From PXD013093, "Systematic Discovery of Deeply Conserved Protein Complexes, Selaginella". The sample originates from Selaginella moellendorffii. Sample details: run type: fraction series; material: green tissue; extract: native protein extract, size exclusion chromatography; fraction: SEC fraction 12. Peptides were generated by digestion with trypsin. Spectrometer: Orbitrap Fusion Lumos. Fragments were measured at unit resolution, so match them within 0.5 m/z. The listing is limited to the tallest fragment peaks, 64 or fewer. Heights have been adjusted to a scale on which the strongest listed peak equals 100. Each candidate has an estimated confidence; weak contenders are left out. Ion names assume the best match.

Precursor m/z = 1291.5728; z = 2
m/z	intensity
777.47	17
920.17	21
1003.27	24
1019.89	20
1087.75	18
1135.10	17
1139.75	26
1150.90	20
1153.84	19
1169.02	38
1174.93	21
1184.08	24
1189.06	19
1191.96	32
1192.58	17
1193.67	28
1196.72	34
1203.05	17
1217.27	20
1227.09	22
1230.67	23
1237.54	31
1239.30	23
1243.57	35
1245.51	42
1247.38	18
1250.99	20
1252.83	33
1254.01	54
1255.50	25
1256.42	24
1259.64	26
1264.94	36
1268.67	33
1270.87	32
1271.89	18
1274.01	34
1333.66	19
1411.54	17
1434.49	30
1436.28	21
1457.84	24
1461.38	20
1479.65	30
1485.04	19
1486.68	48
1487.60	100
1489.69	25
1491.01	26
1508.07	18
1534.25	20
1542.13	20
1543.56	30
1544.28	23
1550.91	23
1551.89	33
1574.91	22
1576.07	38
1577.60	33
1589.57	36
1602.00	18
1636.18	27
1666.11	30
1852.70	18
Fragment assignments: none
First choice: DYPIVSIEDPFDQDDWEHYAK
How sure: 0.60
Not ruled out: anything else (0.40)